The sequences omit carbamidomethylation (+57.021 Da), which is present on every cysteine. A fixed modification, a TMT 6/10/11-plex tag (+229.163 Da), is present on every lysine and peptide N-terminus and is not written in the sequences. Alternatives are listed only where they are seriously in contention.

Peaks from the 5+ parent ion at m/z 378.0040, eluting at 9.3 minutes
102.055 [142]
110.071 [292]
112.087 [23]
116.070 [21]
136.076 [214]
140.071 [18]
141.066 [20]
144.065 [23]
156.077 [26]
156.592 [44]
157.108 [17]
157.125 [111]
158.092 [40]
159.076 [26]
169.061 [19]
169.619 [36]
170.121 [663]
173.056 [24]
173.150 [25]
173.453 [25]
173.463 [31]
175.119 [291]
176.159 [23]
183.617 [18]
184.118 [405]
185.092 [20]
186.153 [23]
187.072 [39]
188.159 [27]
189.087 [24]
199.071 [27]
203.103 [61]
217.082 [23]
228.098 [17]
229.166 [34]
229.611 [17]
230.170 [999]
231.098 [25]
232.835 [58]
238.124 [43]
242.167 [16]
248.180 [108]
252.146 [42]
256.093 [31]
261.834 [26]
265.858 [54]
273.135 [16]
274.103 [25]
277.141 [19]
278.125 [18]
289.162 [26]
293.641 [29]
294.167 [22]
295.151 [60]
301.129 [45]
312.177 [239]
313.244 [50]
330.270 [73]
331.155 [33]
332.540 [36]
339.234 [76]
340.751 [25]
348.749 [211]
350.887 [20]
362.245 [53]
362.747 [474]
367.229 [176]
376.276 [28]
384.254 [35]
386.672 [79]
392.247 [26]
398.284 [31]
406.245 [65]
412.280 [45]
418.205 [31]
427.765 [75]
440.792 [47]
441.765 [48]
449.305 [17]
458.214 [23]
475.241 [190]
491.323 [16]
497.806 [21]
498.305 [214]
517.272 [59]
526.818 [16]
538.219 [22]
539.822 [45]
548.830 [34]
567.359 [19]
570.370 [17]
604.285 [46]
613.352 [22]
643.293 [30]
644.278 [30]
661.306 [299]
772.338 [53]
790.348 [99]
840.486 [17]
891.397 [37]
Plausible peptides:
  HKVGDTEGEYHR: very high
Modifications: only the fixed ones
Calculated monoisotopic mass: 1884.9848 Da
Intensity explained: 68%
Bond coverage: 11 of 11
Protein match: A-kinase anchor protein 4 (AKAP4, Q5JQC9)
Species: Homo sapiens
Measured neutral mass: 1884.984 Da
Peak annotations:
m/z 102.06: imm(E)
m/z 110.07: imm(H)
m/z 112.09: imm(R-NH3)
m/z 136.08: imm(Y)
m/z 156.59: y2^2
m/z 157.11: y1-H2O
m/z 158.09: y1-NH3
m/z 159.08: int EG-CO
m/z 169.06: int EG-H2O
m/z 173.06: int GD
m/z 175.12: y1
m/z 184.12: b1^2
m/z 187.07: int EG
m/z 189.09: int DT-CO
m/z 199.07: int DT-H2O
m/z 203.10: int TE-CO
m/z 217.08: int DT
m/z 229.61: y3-NH3^2
m/z 230.17: cleaved tag
m/z 231.10: int TE
m/z 238.12: y3^2
m/z 242.17: b2^3
m/z 256.09: int GDT-H2O
m/z 273.14: int YH-CO
m/z 274.10: int GDT
m/z 293.64: y4-H2O^2
m/z 294.17: y2-H2O
m/z 295.15: y2-NH3
m/z 301.13: int YH
m/z 312.18: y2
m/z 331.16: y5^2
m/z 332.54: b5^3
m/z 339.23: a1
m/z 362.75: b2^2
m/z 367.23: b1
m/z 386.67: y6-H2O^2
m/z 412.28: b3^2
m/z 440.79: b4^2
m/z 458.21: y3-NH3
m/z 475.24: y3
m/z 498.31: b5^2
m/z 539.82: b6-H2O^2
m/z 548.83: b6^2
m/z 604.29: y4
m/z 613.35: b7^2
m/z 643.29: y5-H2O
m/z 644.28: y5-NH3
m/z 661.31: y5
m/z 772.34: y6-H2O
m/z 790.35: y6
m/z 891.40: y7

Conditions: The sample comes from Homo sapiens. Sample conditions: material: sperm from semen; clinical group: normal. Protein digestion was performed with trypsin. The peptide ions were fragmented by HCD; the mass spectrometer was Orbitrap Fusion.